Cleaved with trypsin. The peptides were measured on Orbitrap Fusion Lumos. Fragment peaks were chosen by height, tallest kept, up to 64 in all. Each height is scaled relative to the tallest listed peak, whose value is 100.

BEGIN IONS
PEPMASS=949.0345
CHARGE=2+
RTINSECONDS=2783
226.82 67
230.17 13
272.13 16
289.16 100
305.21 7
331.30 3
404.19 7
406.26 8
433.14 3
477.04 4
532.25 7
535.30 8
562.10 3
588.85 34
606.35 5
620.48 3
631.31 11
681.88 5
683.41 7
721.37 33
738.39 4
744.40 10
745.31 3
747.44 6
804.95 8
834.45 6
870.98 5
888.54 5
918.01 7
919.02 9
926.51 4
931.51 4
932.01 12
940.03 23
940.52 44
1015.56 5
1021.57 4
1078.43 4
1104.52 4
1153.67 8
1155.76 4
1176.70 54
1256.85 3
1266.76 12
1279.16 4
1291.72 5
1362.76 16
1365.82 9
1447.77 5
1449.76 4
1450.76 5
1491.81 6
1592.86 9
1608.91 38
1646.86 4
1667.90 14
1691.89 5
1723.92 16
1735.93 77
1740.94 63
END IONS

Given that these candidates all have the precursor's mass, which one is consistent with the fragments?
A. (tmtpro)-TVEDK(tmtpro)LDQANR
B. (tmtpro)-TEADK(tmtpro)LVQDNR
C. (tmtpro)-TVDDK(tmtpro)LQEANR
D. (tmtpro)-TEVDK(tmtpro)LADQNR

It is B, (tmtpro)-TEADK(tmtpro)LVQDNR.

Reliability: 99%
Peak annotations:
272.13,y2-NH3
289.16,y2
305.21,whole tag
404.19,y3
406.26,b1
532.25,y4
535.30,b2
588.85,y7 2+
606.35,b3
631.31,y5
681.88,y9 2+
683.41,b7 2+
721.37,b4
744.40,y6
747.44,b8 2+
804.95,b9 2+
940.03,precursor-H2O 2+
940.52,precursor-NH3 2+
1153.67,b5
1176.70,y7
1266.76,b6
1291.72,y8
1362.76,y9
1365.82,b7
1491.81,y10
1608.91,b9